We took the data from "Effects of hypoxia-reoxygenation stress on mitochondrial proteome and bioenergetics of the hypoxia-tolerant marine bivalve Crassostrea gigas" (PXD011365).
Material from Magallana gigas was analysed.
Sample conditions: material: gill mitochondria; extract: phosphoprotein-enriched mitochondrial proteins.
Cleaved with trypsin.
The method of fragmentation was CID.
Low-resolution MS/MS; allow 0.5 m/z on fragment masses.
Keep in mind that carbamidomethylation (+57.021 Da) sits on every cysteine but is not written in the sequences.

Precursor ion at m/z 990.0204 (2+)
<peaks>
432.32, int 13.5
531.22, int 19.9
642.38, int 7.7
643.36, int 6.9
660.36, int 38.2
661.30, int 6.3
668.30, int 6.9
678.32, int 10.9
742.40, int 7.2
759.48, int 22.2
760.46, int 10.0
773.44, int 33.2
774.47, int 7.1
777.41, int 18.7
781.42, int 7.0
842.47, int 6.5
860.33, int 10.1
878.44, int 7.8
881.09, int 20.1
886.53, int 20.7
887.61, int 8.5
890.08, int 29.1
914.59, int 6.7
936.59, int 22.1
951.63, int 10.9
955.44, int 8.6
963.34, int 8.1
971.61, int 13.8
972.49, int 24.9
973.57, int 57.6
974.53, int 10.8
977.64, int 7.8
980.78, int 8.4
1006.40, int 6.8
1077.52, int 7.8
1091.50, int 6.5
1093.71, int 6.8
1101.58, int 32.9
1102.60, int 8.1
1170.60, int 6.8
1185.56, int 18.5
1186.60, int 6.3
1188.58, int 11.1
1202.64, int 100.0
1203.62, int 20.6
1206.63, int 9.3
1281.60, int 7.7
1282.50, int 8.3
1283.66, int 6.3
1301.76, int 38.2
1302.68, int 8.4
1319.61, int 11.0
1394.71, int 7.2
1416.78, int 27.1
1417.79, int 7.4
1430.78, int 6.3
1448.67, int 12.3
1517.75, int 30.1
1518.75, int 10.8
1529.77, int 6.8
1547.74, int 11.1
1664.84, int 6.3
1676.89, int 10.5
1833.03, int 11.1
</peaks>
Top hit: unknown
Precursor neutral mass: 1978.026 Da